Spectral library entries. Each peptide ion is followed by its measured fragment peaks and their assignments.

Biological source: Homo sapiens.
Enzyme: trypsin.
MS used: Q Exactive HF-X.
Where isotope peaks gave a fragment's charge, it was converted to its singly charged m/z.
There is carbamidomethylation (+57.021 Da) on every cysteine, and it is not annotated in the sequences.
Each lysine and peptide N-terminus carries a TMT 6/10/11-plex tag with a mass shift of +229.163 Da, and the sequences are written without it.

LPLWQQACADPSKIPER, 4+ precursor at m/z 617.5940
101.0708 | 0.02 = imm Q
110.0712 | 0.03
120.0807 | 0.02
133.0429 | 0.01 = imm C(cam)
159.0916 | 0.14 = imm W
170.0599 | 0.02
173.1495 | 0.01
175.1189 | 0.04 = y1
187.0865 | 0.03
229.1665 | 0.01
230.1700 | 0.18 = cleaved tag
240.0978 | 0.01
248.1804 | 0.01
298.1183 | 0.01
310.1870 | 0.01
315.1449 | 0.01
315.2589 | 0.02 = a1
343.2537 | 0.08 = b1
347.1016 | 0.01 = internal CAD
349.2431 | 0.02
376.2753 | 0.06
377.2381 | 0.05
384.1878 | 0.01 = y3-NH3
401.2139 | 0.02 = y3
440.3072 | 0.03 = b2
490.3224 | 0.03
504.3339 | 0.03
525.3963 | 0.03 = a3
542.3508 | 0.01 = internal PSK
553.3913 | 0.16 = b3
599.4104 | 0.06
600.4146 | 0.07
609.8783 | 0.01
619.3652 | 0.05
655.4339 | 0.02 = internal PSKI
711.4755 | 0.02 = a4
732.4494 | 0.02
739.4702 | 0.05 = b4
746.4612 | 0.03
859.5450 | 0.04
860.5066 | 0.02
867.5302 | 0.01 = b5
878.5176 | 0.01
898.5128 | 0.01
901.5223 | 0.01
1005.6110 | 0.03
1055.6409 | 0.33 = y7
1060.6263 | 0.01
1076.6479 | 0.07
1079.6534 | 0.20
1170.6656 | 0.01 = y8
1234.2590 | 0.02
1241.7058 | 0.01 = y9
1401.7352 | 0.04 = y10
1472.7731 | 0.05 = y11
1583.8098 | 0.02 = y12-NH3
1600.8297 | 0.01 = y12
1852.1584 | 1.00
2311.3882 | 0.02
Certainty: secure, 99%

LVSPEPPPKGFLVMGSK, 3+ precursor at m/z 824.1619
102.0549 | 0.07 = imm E
104.0528 | 0.07 = imm M
110.0713 | 0.13
120.0808 | 0.07 = imm F
173.1496 | 0.08
175.1190 | 0.17
176.1598 | 0.07
188.1597 | 0.06
227.1026 | 0.10 = internal PE
230.1702 | 1.00 = cleaved tag
288.2036 | 0.05
315.2592 | 0.19 = a1
317.2022 | 0.07
341.1246 | 0.05
343.2540 | 0.45 = b1
345.1970 | 0.06
376.2756 | 0.18 = y1
403.2049 | 0.10
414.3276 | 0.07 = a2
442.2777 | 0.06
442.3228 | 0.39 = b2
446.2450 | 0.22
463.3075 | 0.05 = y2
476.1931 | 0.05
520.3295 | 0.13 = y3
529.3549 | 0.33 = b3
566.3209 | 0.06
593.3132 | 0.12
594.3166 | 0.23
651.3700 | 0.17 = y4
679.4073 | 0.05
688.3010 | 0.06
705.3451 | 0.06
707.4008 | 0.19
720.4130 | 0.11
725.4092 | 0.05
727.4564 | 0.10 = a5
736.3040 | 0.14
750.4388 | 0.11 = y5
755.4509 | 0.40 = b5
821.4051 | 0.06
849.3880 | 0.10
863.5220 | 0.05 = y6
920.4929 | 0.14
948.4559 | 0.05
1067.6108 | 0.09 = y8
1135.5114 | 0.05
1403.8669 | 0.06 = b9
1460.8843 | 0.05 = b10
1461.8444 | 0.06
1521.9233 | 0.26 = y10
1558.9052 | 0.15
1607.9539 | 0.09 = b11
1618.9757 | 0.42 = y11
1716.0291 | 0.89 = y12
1721.0433 | 0.09 = b12
1820.1046 | 0.05 = b13
1942.1282 | 0.07 = y14
2029.1564 | 0.11 = y15
2272.3286 | 0.05
2314.3474 | 0.33
2371.3423 | 0.08
2471.4709 | 0.25
3118.5591 | 0.07
Certainty: secure, 99%

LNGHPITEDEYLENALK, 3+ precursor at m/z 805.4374
110.0711 | 0.08 = imm H
136.0756 | 0.07 = imm Y
183.1491 | 0.17 = internal PI-CO
186.0873 | 0.02 = internal NA
211.1440 | 0.06 = internal PI
215.1389 | 0.02 = internal IT
230.1698 | 0.18 = cleaved tag
231.0974 | 0.03 = internal TE
243.1338 | 0.02 = internal LE
245.0766 | 0.04 = internal ED
249.1596 | 0.03
294.1809 | 0.05
315.1299 | 0.02 = internal ENA
343.2537 | 0.04 = b1
346.1241 | 0.05 = internal TED
376.2753 | 0.35 = y1
408.1395 | 0.03 = internal DEY
423.2236 | 0.02
441.2339 | 0.03 = internal PITE
457.2970 | 0.05 = b2
474.3239 | 0.02
475.1666 | 0.03 = internal TEDE
486.3233 | 0.02 = a3
489.3596 | 0.27 = y2
514.3187 | 0.16 = b3
538.2501 | 0.02
556.2610 | 0.09 = internal PITED
560.3970 | 0.18 = y3
606.3554 | 0.02
607.3878 | 0.06
623.3822 | 0.46 = a4
650.3749 | 0.02
651.3777 | 1.00 = b4
657.4135 | 0.03 = y4-NH3
674.4400 | 0.24 = y4
685.3033 | 0.05 = internal PITEDE
685.4074 | 0.02
748.4305 | 0.13 = b5
785.4724 | 0.04 = y5-H2O
786.4561 | 0.03 = y5-NH3
803.4828 | 0.22 = y5
814.4514 | 0.02
833.5192 | 0.40 = a6
861.5143 | 0.27 = b6
916.5667 | 0.13 = y6
918.5328 | 0.02
944.5511 | 0.15 = b7-H2O
962.5620 | 0.09 = b7
1063.6080 | 0.02 = a8
1073.5936 | 0.06 = b8-H2O
1079.6298 | 0.05 = y7
1091.6042 | 0.09 = b8
1188.6173 | 0.04 = b9-H2O
1206.6315 | 0.50 = b9
1208.6724 | 0.02 = y8
1307.6792 | 0.11 = a10
1317.6605 | 0.05 = b10-H2O
1323.6990 | 0.02 = y9
1335.6738 | 0.56 = b10
1452.7327 | 0.04 = y10
1470.7426 | 0.08 = a11
1480.7250 | 0.02 = b11-H2O
1498.7375 | 0.14 = b11
1553.7878 | 0.03 = y11
Certainty: secure, 99%